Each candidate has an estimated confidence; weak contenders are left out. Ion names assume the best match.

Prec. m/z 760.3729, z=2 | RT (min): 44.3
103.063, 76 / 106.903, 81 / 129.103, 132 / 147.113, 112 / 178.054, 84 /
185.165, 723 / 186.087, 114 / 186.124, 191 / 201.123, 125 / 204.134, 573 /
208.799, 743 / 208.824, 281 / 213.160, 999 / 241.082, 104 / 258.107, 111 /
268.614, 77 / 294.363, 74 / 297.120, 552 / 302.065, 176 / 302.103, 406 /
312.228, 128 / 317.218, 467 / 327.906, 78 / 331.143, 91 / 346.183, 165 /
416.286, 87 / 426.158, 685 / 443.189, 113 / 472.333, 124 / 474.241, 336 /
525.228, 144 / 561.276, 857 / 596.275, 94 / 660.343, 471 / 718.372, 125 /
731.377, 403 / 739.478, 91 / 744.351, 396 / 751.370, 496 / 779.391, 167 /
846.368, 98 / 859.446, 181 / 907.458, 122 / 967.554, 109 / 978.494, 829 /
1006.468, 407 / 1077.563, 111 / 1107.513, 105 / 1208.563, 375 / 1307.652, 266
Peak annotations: 147.11: y1 | 204.13: y2 | 317.22: y3 | 416.29: y4 | 779.39: y7 | 907.46: y8 | 978.49: y9 | 1077.56: y10 | 186.09: b2 | 443.19: b4 | 129.10: y1-H2O | 186.12: y2-H2O | 297.12: b3-NH3 | 426.16: b4-NH3 | 525.23: b5-NH3 | 751.37: precursor-H2O 2+
Proposed sequence: QGQEVAQDM[Oxidation]TVLGK
How sure: firm, 99%
Runners-up: none found
Elemental formula: C62H106N18O24S
Monoisotopic mass: 1518.7348 Da
Precursor mass error: -2.3 ppm
Bonds covered: 9 of 13
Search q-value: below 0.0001
Protein's organism: Liquorilactobacillus hordei
Observed mass: 1518.731 Da
Probable second peptide in the scan: VIVTTM[Oxidation]QAVSGAGNR [z=2] - 213.16: b2 | 312.23: b3 | 346.18: y3 | 474.24: y5 | 561.28: y6 | 660.34: y7 | 731.38: y8 | 1006.47: y10 | 1208.56: y12

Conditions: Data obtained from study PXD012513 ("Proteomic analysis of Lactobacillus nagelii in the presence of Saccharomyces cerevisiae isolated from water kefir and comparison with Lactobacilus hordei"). Cultures TCA-precipitated, acetone washed, urea lysis with glass-bead disruption, DTT reduction, chloroacetamide alkylation, trypsin digestion, C18 desalting; nanoLC C18 120 min gradient on Q Exactive HF, data-dependent HCD, label-free. Recorded for this sample: organism: Liquorilactobacillus hordei; strain: TMW 1.1822; material: whole culture cells; treatment: none (single culture); time: 10 hour; medium: water kefir medium. The protease used was trypsin. Instrument and fragmentation method: Q Exactive HF, HCD.